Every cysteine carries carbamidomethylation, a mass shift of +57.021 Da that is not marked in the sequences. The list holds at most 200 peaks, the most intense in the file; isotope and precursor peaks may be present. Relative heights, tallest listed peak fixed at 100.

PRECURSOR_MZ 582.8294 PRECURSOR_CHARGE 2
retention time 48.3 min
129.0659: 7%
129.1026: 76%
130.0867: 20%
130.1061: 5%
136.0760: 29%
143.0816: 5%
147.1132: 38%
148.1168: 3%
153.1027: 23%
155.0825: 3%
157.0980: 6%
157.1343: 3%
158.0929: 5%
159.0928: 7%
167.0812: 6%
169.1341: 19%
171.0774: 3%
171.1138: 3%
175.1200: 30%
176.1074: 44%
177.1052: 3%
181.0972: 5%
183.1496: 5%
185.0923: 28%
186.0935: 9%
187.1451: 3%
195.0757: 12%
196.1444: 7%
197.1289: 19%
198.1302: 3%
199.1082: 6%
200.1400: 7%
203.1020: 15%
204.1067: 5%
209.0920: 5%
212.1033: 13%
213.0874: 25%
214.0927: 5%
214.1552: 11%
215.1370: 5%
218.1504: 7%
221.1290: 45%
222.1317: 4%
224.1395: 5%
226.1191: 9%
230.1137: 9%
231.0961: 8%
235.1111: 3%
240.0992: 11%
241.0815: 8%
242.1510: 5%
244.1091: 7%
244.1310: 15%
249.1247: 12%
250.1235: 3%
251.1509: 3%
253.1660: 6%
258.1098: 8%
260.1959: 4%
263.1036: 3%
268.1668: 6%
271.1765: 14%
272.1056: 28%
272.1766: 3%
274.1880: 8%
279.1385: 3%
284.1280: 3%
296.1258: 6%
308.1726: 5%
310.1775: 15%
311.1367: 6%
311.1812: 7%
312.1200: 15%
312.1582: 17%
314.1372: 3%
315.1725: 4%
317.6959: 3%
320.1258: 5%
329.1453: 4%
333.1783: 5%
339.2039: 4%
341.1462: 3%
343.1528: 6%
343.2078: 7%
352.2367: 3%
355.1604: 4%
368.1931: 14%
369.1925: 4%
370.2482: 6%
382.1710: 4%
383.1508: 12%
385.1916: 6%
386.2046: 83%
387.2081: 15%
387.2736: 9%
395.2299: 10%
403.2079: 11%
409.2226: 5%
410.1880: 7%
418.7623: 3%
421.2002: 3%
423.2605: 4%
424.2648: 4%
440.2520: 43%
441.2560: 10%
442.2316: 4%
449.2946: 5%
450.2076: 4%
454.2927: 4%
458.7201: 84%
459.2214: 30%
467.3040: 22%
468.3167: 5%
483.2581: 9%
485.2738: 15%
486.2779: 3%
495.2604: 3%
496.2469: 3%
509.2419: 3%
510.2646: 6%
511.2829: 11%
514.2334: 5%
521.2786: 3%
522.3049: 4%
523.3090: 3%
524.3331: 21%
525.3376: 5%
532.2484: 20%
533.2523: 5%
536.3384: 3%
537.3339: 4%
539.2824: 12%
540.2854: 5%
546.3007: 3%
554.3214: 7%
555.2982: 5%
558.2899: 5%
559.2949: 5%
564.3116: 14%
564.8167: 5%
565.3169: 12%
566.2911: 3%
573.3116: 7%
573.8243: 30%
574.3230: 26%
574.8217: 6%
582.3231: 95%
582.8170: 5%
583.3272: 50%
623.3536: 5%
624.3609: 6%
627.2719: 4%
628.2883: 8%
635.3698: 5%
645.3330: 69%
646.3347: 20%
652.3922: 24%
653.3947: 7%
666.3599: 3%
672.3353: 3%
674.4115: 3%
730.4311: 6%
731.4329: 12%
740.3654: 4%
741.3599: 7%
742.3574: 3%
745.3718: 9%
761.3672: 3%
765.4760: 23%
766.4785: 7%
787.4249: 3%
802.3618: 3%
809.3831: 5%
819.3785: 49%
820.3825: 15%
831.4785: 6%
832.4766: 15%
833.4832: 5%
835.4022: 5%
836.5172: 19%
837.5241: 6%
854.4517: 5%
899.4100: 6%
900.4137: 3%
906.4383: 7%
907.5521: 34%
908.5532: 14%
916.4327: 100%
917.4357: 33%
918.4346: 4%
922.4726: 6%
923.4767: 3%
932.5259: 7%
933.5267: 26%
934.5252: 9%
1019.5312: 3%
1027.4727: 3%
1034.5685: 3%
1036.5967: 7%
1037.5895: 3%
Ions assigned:
158.09,y1-NH3
175.12,y1
230.11,a2
240.10,b2-H2O
241.08,b2-NH3
258.11,b2
274.19,y2
311.14,b3-H2O
312.12,b3-NH3
329.15,b3
370.25,y3-NH3
382.17,b4-H2O
387.27,y3
418.76,y7^2
495.26,b5-H2O
496.25,b5-NH3
524.33,y4
525.34,y4 13C
573.82,prec-H2O^2
574.32,prec-H2O^2 13C
574.82,prec-H2O^2 13C2
635.37,y5-NH3
652.39,y5
653.39,y5 13C
761.37,b7-NH3
765.48,y6
766.48,y6 13C
836.52,y7
837.52,y7 13C
907.55,y8
908.55,y8 13C
1036.60,y9
Assignment: QEAALQHLVR (prob. 0.99)
Modifications: none
Chemical formula: C50H85N17O15
Theoretical neutral mass: 1163.6411 Da
Error: +2.7 ppm
Cleavages seen: 9 of 9

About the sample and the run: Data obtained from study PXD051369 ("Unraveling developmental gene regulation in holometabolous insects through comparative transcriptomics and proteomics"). Taxon: Bombyx mori. The sample: material: whole animal; time: pupa, day 3 post-pupation; stage: pupa. The proteins were cleaved with trypsin. Instrument and fragmentation method: Orbitrap Exploris 480, HCD.